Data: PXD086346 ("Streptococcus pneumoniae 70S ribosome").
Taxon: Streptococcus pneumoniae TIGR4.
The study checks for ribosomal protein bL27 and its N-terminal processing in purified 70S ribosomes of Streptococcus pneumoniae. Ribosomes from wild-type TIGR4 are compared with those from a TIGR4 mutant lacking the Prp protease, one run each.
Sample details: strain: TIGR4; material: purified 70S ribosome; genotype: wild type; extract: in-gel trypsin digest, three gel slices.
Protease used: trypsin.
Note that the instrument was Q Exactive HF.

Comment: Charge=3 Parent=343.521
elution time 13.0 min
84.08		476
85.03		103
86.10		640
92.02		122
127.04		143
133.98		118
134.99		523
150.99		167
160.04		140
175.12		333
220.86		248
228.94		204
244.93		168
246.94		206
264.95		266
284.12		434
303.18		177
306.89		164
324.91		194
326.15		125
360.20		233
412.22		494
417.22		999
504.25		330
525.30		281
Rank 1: KPADLSGGQR
Conf.: 0.99
Matched intensity: 60%; Bonds covered: 6 of 9; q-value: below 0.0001; Protein: Sugar ABC transporter, ATP-binding protein (msmK, A0A0H2UQW6); Protein's organism: Streptococcus pneumoniae; Precursor neutral mass: 1027.541 Da; Residues the ladder does not order: K1-D4
Marked peaks: 417.22 (y4), 86.10 (L/I immonium), 412.22 (b4), 84.08 (K-NH3 immonium), 284.12 (internal PAD), 175.12 (y1), 504.25 (y5), 525.30 (b5), 360.20 (y3), 303.18 (y2)